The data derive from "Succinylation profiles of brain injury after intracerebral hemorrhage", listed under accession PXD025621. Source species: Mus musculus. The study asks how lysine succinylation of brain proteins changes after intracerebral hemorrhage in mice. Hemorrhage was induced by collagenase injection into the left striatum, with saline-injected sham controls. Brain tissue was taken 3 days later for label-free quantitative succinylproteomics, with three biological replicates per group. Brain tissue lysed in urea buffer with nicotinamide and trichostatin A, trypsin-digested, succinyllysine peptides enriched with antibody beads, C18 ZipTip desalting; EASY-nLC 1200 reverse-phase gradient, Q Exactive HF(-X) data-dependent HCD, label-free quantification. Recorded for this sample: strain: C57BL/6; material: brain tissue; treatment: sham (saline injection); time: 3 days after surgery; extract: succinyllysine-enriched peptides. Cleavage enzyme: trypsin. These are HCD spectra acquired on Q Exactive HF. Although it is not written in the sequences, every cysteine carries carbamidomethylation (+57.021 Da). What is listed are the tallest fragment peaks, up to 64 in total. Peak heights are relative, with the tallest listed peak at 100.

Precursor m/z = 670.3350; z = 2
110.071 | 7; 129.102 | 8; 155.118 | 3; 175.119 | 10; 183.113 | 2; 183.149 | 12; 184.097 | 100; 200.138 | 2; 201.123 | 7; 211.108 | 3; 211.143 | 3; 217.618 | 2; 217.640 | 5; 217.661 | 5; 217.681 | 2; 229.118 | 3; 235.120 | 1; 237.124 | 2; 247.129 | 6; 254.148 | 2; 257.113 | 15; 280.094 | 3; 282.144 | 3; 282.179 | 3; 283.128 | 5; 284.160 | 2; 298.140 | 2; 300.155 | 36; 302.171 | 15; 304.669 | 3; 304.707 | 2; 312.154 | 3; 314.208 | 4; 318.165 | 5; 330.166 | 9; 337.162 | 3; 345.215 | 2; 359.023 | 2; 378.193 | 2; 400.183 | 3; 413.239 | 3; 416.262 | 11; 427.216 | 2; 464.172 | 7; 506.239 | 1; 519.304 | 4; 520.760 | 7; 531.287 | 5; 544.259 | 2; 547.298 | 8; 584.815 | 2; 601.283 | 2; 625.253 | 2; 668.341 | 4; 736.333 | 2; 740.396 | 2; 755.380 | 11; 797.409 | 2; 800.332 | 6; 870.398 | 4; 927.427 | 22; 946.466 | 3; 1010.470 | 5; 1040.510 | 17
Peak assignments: 110.071 (immonium H), 175.119 (y1), 282.144 (b2-H2O), 283.128 (b2-NH3), 300.155 (b2), 378.193 (y6++), 413.239 (b3), 416.262 (y3), 520.760 (y9++), 531.287 (y4), 668.341 (y5), 755.380 (y6), 870.398 (y7), 927.427 (y8), 1040.510 (y9)
Candidate peptides:
  AK[+100.0160]LGDSHDLQR 0.99
Modified residues: succinylation on K2 | Precursor mass error: +2.0 ppm | Bond coverage: 8 of 10 | From protein: Spectrin alpha chain, non-erythrocytic 1 (Sptan1, P16546) | Location: 1333-1343 | Organism: Mus musculus | Measured neutral mass: 1338.655 Da